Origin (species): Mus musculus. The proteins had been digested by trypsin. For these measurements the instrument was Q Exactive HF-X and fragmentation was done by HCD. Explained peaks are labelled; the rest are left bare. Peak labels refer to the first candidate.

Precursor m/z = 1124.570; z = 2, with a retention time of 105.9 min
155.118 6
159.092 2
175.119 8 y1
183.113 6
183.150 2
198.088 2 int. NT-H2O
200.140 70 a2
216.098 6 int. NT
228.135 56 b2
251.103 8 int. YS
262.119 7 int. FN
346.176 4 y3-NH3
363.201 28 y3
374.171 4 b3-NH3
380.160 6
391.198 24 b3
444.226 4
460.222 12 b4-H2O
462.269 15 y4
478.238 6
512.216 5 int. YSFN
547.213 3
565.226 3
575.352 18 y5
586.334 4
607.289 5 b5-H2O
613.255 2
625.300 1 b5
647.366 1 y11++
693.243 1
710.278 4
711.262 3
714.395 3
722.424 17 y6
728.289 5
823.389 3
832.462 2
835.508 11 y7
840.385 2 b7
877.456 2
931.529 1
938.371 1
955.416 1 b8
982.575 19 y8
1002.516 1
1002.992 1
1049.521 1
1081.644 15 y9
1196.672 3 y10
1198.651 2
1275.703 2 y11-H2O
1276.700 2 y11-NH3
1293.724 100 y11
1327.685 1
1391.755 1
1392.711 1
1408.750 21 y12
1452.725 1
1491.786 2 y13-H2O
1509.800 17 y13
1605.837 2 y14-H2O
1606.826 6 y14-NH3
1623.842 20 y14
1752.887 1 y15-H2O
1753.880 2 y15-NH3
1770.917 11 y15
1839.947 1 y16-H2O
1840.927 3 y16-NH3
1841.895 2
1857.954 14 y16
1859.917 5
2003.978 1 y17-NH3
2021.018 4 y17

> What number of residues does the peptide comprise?
Peptide length = 19 residues.

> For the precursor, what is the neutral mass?
It is 2247.125 Da, since (m/z − 1.00728) × 2 gives that value.

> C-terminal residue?
Arginine (R)

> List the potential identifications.
  NIYSFNTDPDVFLFLVSTR, confident, 99%

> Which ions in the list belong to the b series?
b2, b3, b5, b7 and b8.

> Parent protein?
Lymphocyte-specific helicase (Hells, Q60848), residues 640 to 658.

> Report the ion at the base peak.
The ion y11 gives the peak at m/z 1293.724; it corresponds to the last 11 residues (PDVFLFLVSTR), charge 1+.

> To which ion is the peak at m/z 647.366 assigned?
Peak at m/z 647.366, assigned y11++: the last 11 residues (PDVFLFLVSTR), charge 2+.